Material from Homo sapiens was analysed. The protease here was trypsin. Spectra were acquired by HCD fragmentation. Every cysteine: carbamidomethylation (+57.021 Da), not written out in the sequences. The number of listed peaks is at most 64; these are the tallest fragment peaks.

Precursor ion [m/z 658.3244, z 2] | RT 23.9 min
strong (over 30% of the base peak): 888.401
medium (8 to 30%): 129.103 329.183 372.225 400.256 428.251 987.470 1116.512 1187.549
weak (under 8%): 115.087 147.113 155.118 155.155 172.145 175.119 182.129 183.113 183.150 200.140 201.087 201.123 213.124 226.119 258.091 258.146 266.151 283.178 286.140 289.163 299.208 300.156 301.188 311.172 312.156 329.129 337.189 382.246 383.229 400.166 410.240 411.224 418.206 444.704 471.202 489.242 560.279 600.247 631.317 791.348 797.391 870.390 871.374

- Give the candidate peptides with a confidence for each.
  {"KAEVPCAAAEGGR": "99%"}

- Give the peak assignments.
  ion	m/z
a2	172.145
y1	175.119
b2-H2O	182.129
b2-NH3	183.113
b2	200.140
internal-AE	201.087
internal-PC	258.091
y3	289.163
internal-AEV	300.156
a3	301.188
b3-H2O	311.172
b3-NH3	312.156
internal-PCA	329.129
b3	329.183
internal-PCAA	400.166
a4	400.256
b4-H2O	410.240
b4-NH3	411.224
y4	418.206
b4	428.251
y9++	444.704
internal-PCAAA	471.202
y5	489.242
y6	560.279
internal-PCAAAE	600.247
y7	631.317
y8	791.348
y9-H2O	870.390
y9-NH3	871.374
y9	888.401
y10	987.470
y11	1116.512
y12	1187.549

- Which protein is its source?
  Coiled-coil domain-containing protein 177 (CCDC177, Q9NQR7), residues 53 to 65.

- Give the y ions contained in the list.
  y1, y3, y4, y5, y6, y7, y8, y9, y10, y11 and y12.

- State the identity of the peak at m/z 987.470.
  The identity of the m/z 987.470 peak is y10: the last 10 residues (VPCAAAEGGR), charge 1+.